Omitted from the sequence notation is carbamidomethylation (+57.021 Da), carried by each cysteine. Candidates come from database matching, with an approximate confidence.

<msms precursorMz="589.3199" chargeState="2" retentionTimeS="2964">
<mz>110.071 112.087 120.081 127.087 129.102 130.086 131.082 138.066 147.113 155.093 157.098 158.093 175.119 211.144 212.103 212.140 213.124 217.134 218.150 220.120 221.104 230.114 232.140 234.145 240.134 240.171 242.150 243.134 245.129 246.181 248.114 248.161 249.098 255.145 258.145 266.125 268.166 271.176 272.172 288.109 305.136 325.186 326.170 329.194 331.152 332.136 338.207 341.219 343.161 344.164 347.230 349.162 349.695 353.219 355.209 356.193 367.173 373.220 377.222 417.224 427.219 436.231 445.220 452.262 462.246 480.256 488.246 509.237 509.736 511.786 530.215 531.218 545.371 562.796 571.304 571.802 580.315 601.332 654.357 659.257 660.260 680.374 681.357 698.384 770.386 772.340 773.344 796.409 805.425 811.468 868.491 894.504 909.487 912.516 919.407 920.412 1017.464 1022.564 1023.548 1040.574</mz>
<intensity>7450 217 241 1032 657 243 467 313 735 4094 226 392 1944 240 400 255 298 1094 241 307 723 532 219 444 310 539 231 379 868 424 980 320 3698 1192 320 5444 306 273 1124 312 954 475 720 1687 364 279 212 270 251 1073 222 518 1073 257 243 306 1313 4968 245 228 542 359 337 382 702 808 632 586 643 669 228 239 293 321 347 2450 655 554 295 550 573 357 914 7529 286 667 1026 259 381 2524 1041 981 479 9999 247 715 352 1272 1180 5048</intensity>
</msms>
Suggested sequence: HQTLPLDTPR (firm)
Matched intensity: 67%
Backbone bonds with an ion: 9 of 9
Taxon: Homo sapiens
Neutral mass: 1176.625 Da
Residues the ladder does not order: none
Fragment matches: 110.071 H immonium, 112.087 R-NH3 immonium, 158.093 y1-NH3, 175.119 y1, 211.144 internal LP, 212.103 internal QT-H2O, 230.114 internal QT, 248.114 b2-H2O, 249.098 b2-NH3, 255.145 y2-NH3, 266.125 b2, 272.172 y2, 326.170 internal PLD, 349.162 b3-H2O, 349.695 y6(2+), 355.209 y3-H2O, 356.193 y3-NH3, 367.173 b3, 373.220 y3, 427.219 internal PLDT, 445.220 b8-NH3(2+), 452.262 a4, 462.246 b4-H2O, 480.256 b4, 488.246 y4, 511.786 y9-H2O(2+), 580.315 precursor-H2O(2+), 601.332 y5, 680.374 y6-H2O, 681.357 y6-NH3, 698.384 y6, 805.425 b7, 811.468 y7, 894.504 y8-H2O, 912.516 y8, 1022.564 y9-H2O, 1023.548 y9-NH3, 1040.574 y9

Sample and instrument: Sample source (organism): Homo sapiens. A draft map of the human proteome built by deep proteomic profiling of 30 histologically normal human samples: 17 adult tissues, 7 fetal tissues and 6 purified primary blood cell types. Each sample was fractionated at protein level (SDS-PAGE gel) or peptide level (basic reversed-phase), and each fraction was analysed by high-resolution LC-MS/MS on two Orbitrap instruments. The sample: clinical group: histologically normal; time: fetal; material: placenta; extract: basic reversed-phase peptide fractionation; method: basic reversed-phase fractionation, LTQ Orbitrap Elite; fraction: 14. Frag. method: HCD.